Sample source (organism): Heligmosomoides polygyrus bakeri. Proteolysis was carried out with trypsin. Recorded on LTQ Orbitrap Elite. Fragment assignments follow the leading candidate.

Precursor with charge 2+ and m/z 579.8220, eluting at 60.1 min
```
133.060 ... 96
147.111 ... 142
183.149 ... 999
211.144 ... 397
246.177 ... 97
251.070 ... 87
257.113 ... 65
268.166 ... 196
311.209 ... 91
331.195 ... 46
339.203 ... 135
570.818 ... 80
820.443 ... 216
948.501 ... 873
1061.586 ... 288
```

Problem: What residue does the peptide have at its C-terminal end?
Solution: Lysine (K)

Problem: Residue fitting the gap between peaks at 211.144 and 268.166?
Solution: Subtraction gives 57.022, which matches the residue mass of glycine (G) (57.021).

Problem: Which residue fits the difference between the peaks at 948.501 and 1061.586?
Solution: The interval measures 113.085 and matches leucine or isoleucine (L/I), residue mass 113.084.

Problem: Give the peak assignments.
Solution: y1 (147.111) | y8 (820.443) | y10 (948.501) | y11 (1061.586) | b2 (211.144) | b3 (268.166) | b4 (339.203) | a2 (183.149) | a4 (311.209) | p-H2O++ (570.818)

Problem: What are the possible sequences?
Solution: PLGATSGDTLVK
Estimated confidence: very strong, 99%